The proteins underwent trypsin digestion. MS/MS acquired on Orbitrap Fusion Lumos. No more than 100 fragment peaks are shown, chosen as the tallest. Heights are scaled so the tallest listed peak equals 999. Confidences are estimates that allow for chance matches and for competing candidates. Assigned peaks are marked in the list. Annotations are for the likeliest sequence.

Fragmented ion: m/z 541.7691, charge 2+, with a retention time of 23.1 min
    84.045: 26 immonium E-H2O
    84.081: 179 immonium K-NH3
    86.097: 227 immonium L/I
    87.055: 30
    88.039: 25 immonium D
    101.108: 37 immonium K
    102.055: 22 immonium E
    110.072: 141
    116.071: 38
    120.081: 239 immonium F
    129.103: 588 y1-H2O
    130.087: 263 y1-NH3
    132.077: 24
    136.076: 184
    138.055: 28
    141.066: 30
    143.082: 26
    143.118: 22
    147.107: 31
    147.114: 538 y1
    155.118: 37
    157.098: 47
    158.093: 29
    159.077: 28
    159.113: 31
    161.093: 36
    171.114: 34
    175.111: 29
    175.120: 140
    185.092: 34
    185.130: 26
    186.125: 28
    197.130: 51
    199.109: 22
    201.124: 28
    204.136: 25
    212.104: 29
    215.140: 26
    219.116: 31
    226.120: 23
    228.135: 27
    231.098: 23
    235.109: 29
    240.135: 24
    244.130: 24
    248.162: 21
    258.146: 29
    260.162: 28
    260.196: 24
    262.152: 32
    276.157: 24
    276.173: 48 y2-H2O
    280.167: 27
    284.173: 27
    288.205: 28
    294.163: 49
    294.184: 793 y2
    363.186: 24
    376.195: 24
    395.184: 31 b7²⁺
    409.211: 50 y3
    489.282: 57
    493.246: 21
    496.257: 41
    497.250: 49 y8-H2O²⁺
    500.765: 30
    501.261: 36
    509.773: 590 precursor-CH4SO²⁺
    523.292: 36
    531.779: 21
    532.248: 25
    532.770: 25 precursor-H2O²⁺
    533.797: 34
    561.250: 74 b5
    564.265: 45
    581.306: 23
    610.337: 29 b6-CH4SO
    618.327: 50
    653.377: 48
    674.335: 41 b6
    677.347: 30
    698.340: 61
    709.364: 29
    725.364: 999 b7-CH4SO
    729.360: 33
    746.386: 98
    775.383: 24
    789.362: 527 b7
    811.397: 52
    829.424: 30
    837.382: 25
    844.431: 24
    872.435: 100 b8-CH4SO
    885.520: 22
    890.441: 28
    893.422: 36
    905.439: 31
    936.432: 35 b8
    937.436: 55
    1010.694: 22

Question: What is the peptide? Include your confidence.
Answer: AM[+15.9949]RGEIDFK [high]
Probably co-isolated: STM[+15.9949]QELNSR, charge 2, m/z 541.25; its peaks: y1 175.120, y2 262.152, y3 376.195, y4 489.282, y5 618.327, y6 746.386, y7 893.422